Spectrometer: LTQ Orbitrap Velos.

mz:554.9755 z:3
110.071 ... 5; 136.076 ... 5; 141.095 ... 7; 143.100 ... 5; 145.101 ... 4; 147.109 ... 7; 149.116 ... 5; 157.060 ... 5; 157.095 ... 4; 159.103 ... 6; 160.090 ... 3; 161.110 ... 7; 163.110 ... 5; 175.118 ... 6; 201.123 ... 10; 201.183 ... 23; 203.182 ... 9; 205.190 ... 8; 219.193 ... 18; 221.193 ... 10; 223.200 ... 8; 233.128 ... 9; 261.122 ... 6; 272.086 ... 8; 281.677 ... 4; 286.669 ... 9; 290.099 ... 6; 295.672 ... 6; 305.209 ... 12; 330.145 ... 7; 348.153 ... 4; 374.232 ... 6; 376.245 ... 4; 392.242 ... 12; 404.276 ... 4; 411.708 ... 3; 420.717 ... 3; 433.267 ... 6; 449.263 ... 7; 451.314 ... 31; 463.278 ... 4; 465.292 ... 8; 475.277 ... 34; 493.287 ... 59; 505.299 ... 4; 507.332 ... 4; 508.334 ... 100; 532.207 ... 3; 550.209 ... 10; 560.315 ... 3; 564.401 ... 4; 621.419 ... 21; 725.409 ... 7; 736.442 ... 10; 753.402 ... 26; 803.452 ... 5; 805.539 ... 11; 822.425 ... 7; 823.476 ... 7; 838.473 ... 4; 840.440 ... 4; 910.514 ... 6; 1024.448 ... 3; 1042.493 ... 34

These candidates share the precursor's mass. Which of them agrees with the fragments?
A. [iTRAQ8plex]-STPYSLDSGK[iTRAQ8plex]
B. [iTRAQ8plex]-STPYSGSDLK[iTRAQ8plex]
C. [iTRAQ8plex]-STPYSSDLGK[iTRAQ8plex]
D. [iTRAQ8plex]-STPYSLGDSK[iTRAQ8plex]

Answer: C
How many b and y ions does each candidate match? 8 for A, 8 for B, 11 for C and 7 for D.

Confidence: 99%
What each peak is: 136.076 (imm Y); 233.128 (int PY-CO); 261.122 (int PY); 272.086 (int SSD-H2O); 290.099 (int SSD); 305.209 (tag ion); 330.145 (int PYS-H2O); 348.153 (int PYS); 392.242 (b1); 451.314 (y1); 465.292 (a2); 475.277 (b2-H2O); 493.287 (b2); 508.334 (y2); 550.209 (int PYSSD); 621.419 (y3); 725.409 (a4); 736.442 (y4); 753.402 (b4); 822.425 (b5-H2O); 823.476 (y5); 840.440 (b5); 910.514 (y6); 1042.493 (b7)